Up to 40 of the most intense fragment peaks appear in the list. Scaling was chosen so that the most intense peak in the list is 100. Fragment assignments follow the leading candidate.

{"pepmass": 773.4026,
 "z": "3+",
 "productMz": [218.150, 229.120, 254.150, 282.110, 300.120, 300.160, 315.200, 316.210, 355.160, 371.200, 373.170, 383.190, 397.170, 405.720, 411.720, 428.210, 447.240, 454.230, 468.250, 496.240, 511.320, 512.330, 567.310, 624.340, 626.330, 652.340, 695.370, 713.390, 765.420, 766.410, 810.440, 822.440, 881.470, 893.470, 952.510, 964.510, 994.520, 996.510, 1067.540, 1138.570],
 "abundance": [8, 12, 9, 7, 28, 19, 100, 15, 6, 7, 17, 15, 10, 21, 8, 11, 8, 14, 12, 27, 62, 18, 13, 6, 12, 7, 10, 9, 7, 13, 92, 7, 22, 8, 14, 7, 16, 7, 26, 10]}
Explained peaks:
y2	218.150
y3	315.200
y5	511.320
y7	713.390
y8	810.440
y8²⁺	405.720
y9	881.470
y10	952.510
y13²⁺	626.330
b4	373.170
b11	996.510
b12	1067.540
b13	1138.570
y7-H2O	695.370
y10-NH3²⁺	468.250
y21-H2O²⁺	964.510
b4-H2O	355.160
internal-PGV	254.150
internal-PSD-H2O	282.110
internal-PSD	300.120
internal-SPTP	383.190
internal-PSDP	397.170
internal-PGVEA	454.230
internal-PSDPV	496.240
internal-PGVEAL	567.310
Proposed peptides:
1) SSPTPGVEALGAALDAAPSDPVPAK - high
PTMs: none
Calculated mass: 2317.1802 Da
Observed mass: 2317.186 Da
Peptide ends: one end was not made by the enzyme

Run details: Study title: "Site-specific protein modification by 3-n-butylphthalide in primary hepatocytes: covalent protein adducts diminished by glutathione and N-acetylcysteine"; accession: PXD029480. In terms of species, the sample is from Rattus norvegicus. Primary rat hepatocyte proteins digested and analysed by LC-MS/MS on a Q Exactive HF-X to identify 3-OH-NBP-modified Cys, Lys and Ser sites. Digestion enzyme: trypsin. Acquisition was done on Q Exactive HF-X.